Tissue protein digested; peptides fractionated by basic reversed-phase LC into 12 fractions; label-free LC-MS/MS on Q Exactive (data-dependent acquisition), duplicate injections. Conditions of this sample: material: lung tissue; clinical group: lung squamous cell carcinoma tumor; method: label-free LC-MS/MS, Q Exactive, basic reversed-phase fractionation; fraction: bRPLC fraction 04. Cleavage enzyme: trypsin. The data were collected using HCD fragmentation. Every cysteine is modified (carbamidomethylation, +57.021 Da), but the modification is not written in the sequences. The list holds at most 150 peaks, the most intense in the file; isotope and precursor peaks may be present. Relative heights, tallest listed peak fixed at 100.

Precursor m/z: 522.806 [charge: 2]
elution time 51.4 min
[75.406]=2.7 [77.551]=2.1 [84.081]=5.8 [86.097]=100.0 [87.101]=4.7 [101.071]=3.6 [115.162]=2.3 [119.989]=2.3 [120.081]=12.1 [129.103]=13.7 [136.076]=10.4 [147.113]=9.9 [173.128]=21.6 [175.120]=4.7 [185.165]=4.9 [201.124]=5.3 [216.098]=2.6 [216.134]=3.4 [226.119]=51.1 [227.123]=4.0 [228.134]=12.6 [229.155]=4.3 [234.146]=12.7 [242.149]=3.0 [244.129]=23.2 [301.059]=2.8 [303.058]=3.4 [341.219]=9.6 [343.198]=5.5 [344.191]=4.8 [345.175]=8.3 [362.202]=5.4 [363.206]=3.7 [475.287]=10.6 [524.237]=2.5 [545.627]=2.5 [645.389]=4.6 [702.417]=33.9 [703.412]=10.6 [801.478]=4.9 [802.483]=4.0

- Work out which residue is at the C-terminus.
  Lysine (K).

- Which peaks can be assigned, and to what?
  - y_1, 147.113
- y_2, 234.146
- y_3, 362.202
- y_4, 475.287
- y_6, 645.389
- y_7, 702.417
- y_8, 801.478
- b_2, 244.129
- b_3, 343.198
- y_1-H2O, 129.103
- y_3-H2O, 344.191
- y_3-NH3, 345.175
- b_2-H2O, 226.119
- a_2, 216.134
- int(QS), 216.098
- int(GGL), 228.134
- int(LQ), 242.149
- int(GGLL), 341.219
- immonium K-NH3, 84.081
- immonium L/I, 86.097
- immonium Q, 101.071
- immonium L/I isotope, 87.101
- b_2-H2O isotope, 227.123
- y_8 isotope, 802.483

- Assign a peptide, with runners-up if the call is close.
  [Carbamyl]-SLVGGLLQSK [confident, 99%]

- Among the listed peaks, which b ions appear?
  b2 and b3.

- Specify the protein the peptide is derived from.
  Nuclear pore complex protein Nup98-Nup96 (NUP98, P52948), residues 1043 to 1052.

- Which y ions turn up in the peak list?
  y1, y2, y3, y4, y6, y7 and y8.